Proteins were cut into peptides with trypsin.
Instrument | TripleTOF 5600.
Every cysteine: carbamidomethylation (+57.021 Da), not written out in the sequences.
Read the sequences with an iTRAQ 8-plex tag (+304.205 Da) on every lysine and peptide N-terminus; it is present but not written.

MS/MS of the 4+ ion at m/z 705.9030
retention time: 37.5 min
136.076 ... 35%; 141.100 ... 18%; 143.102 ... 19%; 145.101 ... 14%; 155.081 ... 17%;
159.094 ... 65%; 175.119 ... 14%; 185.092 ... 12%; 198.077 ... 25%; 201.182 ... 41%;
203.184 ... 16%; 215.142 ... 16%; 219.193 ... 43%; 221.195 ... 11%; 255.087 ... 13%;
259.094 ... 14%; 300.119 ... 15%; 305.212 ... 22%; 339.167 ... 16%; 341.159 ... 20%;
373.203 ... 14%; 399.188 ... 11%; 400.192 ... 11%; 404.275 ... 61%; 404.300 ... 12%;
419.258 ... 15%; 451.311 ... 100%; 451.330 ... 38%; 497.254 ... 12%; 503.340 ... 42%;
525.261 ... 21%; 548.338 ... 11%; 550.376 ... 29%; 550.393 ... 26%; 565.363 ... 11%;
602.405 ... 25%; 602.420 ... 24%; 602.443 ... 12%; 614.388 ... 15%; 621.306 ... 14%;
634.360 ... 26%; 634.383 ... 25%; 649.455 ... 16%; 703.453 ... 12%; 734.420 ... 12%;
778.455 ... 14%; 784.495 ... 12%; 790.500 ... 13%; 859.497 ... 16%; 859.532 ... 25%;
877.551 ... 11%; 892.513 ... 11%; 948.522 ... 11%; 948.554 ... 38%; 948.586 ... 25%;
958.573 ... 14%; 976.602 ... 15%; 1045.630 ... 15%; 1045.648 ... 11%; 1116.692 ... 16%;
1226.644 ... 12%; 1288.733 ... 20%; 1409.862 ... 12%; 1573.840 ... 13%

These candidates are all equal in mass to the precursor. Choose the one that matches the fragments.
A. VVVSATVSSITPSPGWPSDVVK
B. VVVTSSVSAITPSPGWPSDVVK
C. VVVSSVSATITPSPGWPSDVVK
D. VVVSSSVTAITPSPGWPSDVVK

VVVTSSVSAITPSPGWPSDVVK, labeled B.

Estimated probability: 99%
Peaks accounted for: 159.094 [imm W]; 300.119 [int PSD]; 305.212 [whole tag]; 339.167 [int PSPG]; 341.159 [int PGW]; 373.203 [int SAIT]; 399.188 [int PSDV]; 404.275 [b1]; 451.311 [y1]; 503.340 [b2]; 550.393 [y2]; 602.420 [b3]; 649.455 [y3]; 703.453 [b4]; 790.500 [b5]; 859.532 [b6-18]; 948.554 [y6]; 958.573 [b7-18]; 976.602 [b7]; 1045.630 [b8-18]; 1288.733 [y9]; 1573.840 [y12]